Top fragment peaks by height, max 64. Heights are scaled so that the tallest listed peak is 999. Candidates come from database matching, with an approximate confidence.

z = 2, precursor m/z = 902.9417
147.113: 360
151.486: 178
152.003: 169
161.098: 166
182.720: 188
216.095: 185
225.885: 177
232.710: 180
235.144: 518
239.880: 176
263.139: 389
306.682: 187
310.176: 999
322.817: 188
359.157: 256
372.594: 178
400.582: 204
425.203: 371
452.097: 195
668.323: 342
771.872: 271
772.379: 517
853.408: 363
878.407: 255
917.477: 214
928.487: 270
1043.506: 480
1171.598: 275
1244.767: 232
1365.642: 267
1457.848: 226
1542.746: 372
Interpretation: VYGEGQKDFISGVDYK
Probability: 99%
Other possibilities: none in contention
Chemical formula: C82H121N19O27 | Mass error: +0.5 ppm | Share of listed intensity explained: 56% | Protein: Uncharacterized protein (Fjoh_0601, A5FMD1) | Position in protein: 1309-1324 | Neutral mass: 1803.869 Da | Order not shown by the fragments: G3-Q6, F9-I10, S11-V13
Peak annotations: [(147.113, "y1+"), (235.144, "a2+"), (263.139, "b2+"), (310.176, "y2+"), (359.157, "internal-SGVD"), (425.203, "y3+"), (668.323, "y6+"), (771.872, "y14++"), (853.408, "y15++"), (928.487, "y8+"), (1043.506, "y9+"), (1171.598, "y10+"), (1542.746, "y14+")]

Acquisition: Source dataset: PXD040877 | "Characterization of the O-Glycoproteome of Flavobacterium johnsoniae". Organism of origin: Flavobacterium johnsoniae UW101. Recorded for this sample: strain: UW101; extract: SDS-PAGE gel bands, trypsin digest. Cleaved with trypsin. The instrument was Orbitrap Fusion Lumos.